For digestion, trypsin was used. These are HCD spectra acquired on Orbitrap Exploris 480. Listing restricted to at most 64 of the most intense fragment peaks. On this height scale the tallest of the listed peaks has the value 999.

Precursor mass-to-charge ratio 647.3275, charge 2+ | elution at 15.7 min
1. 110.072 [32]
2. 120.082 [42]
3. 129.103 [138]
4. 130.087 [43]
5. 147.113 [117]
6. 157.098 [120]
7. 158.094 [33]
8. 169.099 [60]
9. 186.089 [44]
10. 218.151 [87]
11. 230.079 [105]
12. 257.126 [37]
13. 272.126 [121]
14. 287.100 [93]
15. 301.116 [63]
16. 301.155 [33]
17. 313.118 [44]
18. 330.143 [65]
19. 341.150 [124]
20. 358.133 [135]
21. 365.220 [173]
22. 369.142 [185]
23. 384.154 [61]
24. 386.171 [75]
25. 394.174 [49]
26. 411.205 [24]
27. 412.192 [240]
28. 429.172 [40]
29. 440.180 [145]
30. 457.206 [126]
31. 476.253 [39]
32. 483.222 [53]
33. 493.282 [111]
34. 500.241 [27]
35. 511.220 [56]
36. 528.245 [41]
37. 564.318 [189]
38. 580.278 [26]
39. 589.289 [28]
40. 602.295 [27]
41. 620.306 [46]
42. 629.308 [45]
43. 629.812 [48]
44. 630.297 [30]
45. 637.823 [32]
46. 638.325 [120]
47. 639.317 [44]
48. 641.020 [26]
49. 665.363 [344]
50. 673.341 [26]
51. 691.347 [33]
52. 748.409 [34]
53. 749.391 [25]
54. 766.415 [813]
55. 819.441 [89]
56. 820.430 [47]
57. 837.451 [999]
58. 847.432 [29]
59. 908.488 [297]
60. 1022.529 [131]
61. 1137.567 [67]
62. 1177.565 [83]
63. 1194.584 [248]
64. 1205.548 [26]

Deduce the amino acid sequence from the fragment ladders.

A neutral mass of 1292.640 Da follows from the precursor at m/z 647.3275 with charge 2+.

Reading from the C-terminal end, the y series starts at water plus a proton (19.018):
y1 147.113: +128.095 = K
y2 218.151: +71.038 = A
y3 365.220: +147.069 = F
y4 493.282: +128.062 = Q
y5 564.318: +71.036 = A
y6 665.363: +101.045 = T
y7 766.415: +101.052 = T
y8 837.451: +71.036 = A
y9 908.488: +71.037 = A
y10 1022.529: +114.041 = N
y11 1137.567: +115.038 = D
y12 1194.584: +57.017 = G
Gap from the last y ion to MH+: 99.06 = V

b-ion series, N-terminus onward, starting at 1.007 (a proton):
b 157.098: +156.091 = a gap consistent with R, or G + V
b 272.126: +115.028 = D
b 386.171: +114.045 = N
b 457.206: +71.035 = A
b 528.245: +71.039 = A

Peptide match VGDNAATTAQFAK; calc. mass 1292.636 Da.

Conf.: secure
What each peak is:
- 147.113: y(1)
- 218.151: y(2)
- 365.220: y(3)
- 493.282: y(4)
- 564.318: y(5)
- 665.363: y(6)
- 766.415: y(7)
- 837.451: y(8)
- 908.488: y(9)
- 1022.529: y(10)
- 1137.567: y(11)
- 1194.584: y(12)
- 157.098: b(2)
- 272.126: b(3)
- 386.171: b(4)
- 457.206: b(5)
- 528.245: b(6)
- 130.087: y(1)-NH3
- 476.253: y(4)-NH3
- 748.409: y(7)-H2O
- 749.391: y(7)-NH3
- 819.441: y(8)-H2O
- 820.430: y(8)-NH3
- 1177.565: y(12)-NH3
- 369.142: b(4)-NH3
- 440.180: b(5)-NH3
- 511.220: b(6)-NH3
- 129.103: a(2)
- 638.325: precursor-H2O^2+
- 158.094: internal-NA-CO
- 186.089: internal-NA
- 230.079: internal-DN
- 257.126: internal-NAA
- 287.100: internal-GDN
- 301.116: internal-DNA
- 301.155: internal-TAQ
- 120.082: imm F